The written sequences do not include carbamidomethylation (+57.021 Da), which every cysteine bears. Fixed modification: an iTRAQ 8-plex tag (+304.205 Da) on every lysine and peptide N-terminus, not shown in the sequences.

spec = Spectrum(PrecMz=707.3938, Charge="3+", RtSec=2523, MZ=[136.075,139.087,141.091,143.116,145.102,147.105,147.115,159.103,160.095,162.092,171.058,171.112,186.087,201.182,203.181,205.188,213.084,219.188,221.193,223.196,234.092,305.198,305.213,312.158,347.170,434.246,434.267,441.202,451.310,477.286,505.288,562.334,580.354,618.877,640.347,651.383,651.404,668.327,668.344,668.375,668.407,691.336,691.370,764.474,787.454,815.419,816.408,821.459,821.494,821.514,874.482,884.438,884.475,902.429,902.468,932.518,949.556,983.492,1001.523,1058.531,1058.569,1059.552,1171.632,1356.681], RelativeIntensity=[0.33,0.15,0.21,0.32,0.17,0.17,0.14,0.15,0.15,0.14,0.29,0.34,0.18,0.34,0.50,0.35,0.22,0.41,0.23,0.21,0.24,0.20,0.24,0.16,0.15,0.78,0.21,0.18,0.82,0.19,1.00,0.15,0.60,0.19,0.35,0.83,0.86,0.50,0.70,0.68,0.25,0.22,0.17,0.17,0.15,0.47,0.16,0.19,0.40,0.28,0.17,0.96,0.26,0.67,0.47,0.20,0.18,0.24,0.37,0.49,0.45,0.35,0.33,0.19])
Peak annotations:
  505.29 b2
  884.44 b5-18
  651.40 y3
  451.31 y1
  434.25 b1
  668.34 b3
  580.35 y2
  1058.53 b7
  815.42 b4
  902.47 b5
  821.49 y5
  1001.52 b6
  640.35 a3
  1171.63 b8
  136.08 imm. Y
  305.21 tag ion
  983.49 b6-18
  932.52 y6-17
  477.29 a2
  1356.68 b10
  949.56 y6
  764.47 y4
  562.33 y2-18
Candidate sequences:
- EAYFSVGLQGIAEK, probability 99%
Modified residues: only the fixed ones | Theoretical neutral mass: 2119.1775 Da | Error: -8.4 ppm | Matched intensity: 48% | Cleavages seen: 13 of 13 | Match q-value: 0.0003 | Species: Mus musculus | Neutral mass: 2119.160 Da

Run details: The sample material stems from Mus musculus. Conditions of this sample: material: cultured fibroblast cells; time: 24 h treatment; medium: DMEM with 10% fetal bovine serum; mixed in run: normal NIH-3T3 and Ras-transformed NIH-3T3 cells treated with vehicle (DMSO), geldanamycin, PU-H71 or pochoxime A. Proteins were subjected to digestion with trypsin. Tandem mass spectra were obtained on TripleTOF 5600.